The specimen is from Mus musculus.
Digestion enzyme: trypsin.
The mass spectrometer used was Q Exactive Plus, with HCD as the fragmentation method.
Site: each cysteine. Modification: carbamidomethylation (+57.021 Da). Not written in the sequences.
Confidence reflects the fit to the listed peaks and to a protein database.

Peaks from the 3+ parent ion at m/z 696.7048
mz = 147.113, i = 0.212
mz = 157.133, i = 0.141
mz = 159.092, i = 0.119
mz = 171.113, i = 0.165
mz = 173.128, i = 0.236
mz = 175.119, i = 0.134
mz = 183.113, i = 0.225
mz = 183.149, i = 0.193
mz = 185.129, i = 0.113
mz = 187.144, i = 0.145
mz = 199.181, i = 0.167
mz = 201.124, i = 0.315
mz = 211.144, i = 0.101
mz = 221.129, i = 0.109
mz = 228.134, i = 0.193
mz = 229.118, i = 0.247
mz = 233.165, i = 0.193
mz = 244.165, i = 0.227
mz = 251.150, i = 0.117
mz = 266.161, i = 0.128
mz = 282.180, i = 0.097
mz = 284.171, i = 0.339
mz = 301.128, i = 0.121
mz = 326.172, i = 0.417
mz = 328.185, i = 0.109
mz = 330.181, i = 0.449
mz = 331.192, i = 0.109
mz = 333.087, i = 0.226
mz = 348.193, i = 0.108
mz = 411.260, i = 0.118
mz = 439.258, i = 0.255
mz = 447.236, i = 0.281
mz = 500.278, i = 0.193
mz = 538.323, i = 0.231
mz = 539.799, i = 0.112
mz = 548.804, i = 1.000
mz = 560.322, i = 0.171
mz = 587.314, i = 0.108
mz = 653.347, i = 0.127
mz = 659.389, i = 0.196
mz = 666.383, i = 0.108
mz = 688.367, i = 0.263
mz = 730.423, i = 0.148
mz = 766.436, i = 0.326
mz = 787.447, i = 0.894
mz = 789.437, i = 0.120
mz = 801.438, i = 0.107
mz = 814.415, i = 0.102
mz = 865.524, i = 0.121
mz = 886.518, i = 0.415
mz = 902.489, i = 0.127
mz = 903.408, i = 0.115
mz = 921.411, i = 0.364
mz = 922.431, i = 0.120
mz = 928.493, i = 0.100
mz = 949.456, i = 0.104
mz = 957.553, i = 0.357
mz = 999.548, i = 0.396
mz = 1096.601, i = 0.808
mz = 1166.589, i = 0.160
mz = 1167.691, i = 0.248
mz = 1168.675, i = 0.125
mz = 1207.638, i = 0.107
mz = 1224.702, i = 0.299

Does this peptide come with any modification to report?
Nope.

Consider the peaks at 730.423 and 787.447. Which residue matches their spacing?
The distance between the peaks is 57.024, which fits the residue mass of glycine (G), 57.021.

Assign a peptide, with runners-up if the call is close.
VTFLCGDAGPLAVGAVIYHK - confident

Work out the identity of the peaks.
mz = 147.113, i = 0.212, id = y1
mz = 157.133, i = 0.141, id = ?
mz = 159.092, i = 0.119, id = ?
mz = 171.113, i = 0.165, id = ?
mz = 173.128, i = 0.236, id = a2
mz = 175.119, i = 0.134, id = ?
mz = 183.113, i = 0.225, id = b2-H2O
mz = 183.149, i = 0.193, id = ?
mz = 185.129, i = 0.113, id = ?
mz = 187.144, i = 0.145, id = ?
mz = 199.181, i = 0.167, id = ?
mz = 201.124, i = 0.315, id = b2
mz = 211.144, i = 0.101, id = ?
mz = 221.129, i = 0.109, id = ?
mz = 228.134, i = 0.193, id = internal AVG
mz = 229.118, i = 0.247, id = ?
mz = 233.165, i = 0.193, id = ?
mz = 244.165, i = 0.227, id = ?
mz = 251.150, i = 0.117, id = ?
mz = 266.161, i = 0.128, id = y2-H2O
mz = 282.180, i = 0.097, id = internal PLA
mz = 284.171, i = 0.339, id = y2
mz = 301.128, i = 0.121, id = ?
mz = 326.172, i = 0.417, id = ?
mz = 328.185, i = 0.109, id = ?
mz = 330.181, i = 0.449, id = b3-H2O
mz = 331.192, i = 0.109, id = ?
mz = 333.087, i = 0.226, id = internal CGD
mz = 348.193, i = 0.108, id = b3
mz = 411.260, i = 0.118, id = ?
mz = 439.258, i = 0.255, id = ?
mz = 447.236, i = 0.281, id = y3
mz = 500.278, i = 0.193, id = ?
mz = 538.323, i = 0.231, id = ?
mz = 539.799, i = 0.112, id = ?
mz = 548.804, i = 1.000, id = ?
mz = 560.322, i = 0.171, id = y4
mz = 587.314, i = 0.108, id = ?
mz = 653.347, i = 0.127, id = ?
mz = 659.389, i = 0.196, id = y5
mz = 666.383, i = 0.108, id = ?
mz = 688.367, i = 0.263, id = ?
mz = 730.423, i = 0.148, id = y6
mz = 766.436, i = 0.326, id = ?
mz = 787.447, i = 0.894, id = y7
mz = 789.437, i = 0.120, id = ?
mz = 801.438, i = 0.107, id = ?
mz = 814.415, i = 0.102, id = y16(2+)
mz = 865.524, i = 0.121, id = ?
mz = 886.518, i = 0.415, id = y8
mz = 902.489, i = 0.127, id = ?
mz = 903.408, i = 0.115, id = b9-H2O
mz = 921.411, i = 0.364, id = b9
mz = 922.431, i = 0.120, id = ?
mz = 928.493, i = 0.100, id = ?
mz = 949.456, i = 0.104, id = ?
mz = 957.553, i = 0.357, id = y9
mz = 999.548, i = 0.396, id = ?
mz = 1096.601, i = 0.808, id = ?
mz = 1166.589, i = 0.160, id = ?
mz = 1167.691, i = 0.248, id = y11
mz = 1168.675, i = 0.125, id = ?
mz = 1207.638, i = 0.107, id = ?
mz = 1224.702, i = 0.299, id = y12

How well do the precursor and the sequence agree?
Computed m/z 696.7031, giving +2.5 ppm error.

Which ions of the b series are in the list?
b2, b3 and b9.